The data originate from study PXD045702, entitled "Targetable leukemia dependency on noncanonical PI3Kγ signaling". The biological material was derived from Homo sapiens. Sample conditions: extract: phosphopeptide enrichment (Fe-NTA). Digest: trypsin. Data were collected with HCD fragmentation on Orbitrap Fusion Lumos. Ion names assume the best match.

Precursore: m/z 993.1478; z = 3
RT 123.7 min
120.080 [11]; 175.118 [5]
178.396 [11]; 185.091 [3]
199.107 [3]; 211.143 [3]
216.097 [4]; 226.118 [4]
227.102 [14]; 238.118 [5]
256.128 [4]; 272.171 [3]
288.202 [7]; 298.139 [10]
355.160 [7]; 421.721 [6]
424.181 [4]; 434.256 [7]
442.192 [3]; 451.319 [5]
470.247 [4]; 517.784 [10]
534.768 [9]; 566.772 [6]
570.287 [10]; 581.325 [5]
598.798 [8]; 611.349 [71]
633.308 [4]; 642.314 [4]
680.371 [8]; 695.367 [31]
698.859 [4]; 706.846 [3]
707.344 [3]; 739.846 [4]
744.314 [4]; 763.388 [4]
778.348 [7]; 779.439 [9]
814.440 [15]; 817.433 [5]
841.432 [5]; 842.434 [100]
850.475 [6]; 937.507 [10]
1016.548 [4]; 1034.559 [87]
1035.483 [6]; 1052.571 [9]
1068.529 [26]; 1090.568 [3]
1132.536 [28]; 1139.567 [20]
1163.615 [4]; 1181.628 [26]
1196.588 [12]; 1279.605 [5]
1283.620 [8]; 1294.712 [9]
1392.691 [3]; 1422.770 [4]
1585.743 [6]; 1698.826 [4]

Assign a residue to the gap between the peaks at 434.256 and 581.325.
Here the gap is 147.069, a match for phenylalanine (F) with its residue mass of 147.068.

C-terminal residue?
Residue: arginine (R).

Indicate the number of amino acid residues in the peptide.
It has 25 residues.

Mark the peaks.
175.118 y1, 288.202 y2, 611.349 y5, 778.348 y6, 1035.483 y9, 1132.536 y10, 566.772 y10^2, 1279.605 y11, 1392.691 y12, 434.256 b1, 581.325 b2, 695.367 b3, 842.434 b4, 1068.529 b6, 1139.567 b7, 1196.588 b8, 1283.620 b9, 1585.743 b13, 1698.826 b14, 680.371 y6-H3PO4, 779.439 y7-H3PO4, 850.475 y8-H3PO4, 937.507 y9-H3PO4, 1034.559 y10-H3PO4, 517.784 y10-H3PO4^2, 1181.628 y11-H3PO4, 1294.712 y12-H3PO4, 1422.770 y14-H3PO4, 814.440 a4, 185.091 PS internal, 199.107 PE-CO internal, 216.097 AGS internal, 227.102 PE internal, 238.118 PSA-H2O internal, 256.128 PSA internal, 298.139 PEA internal, 355.160 PEAG internal, 442.192 PEAGS internal, 120.080 immonium F

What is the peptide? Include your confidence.
(tmtpro)-EFNFPEAGSSSGALFPSAVS(ph)PPELR
Assignment confidence: 99%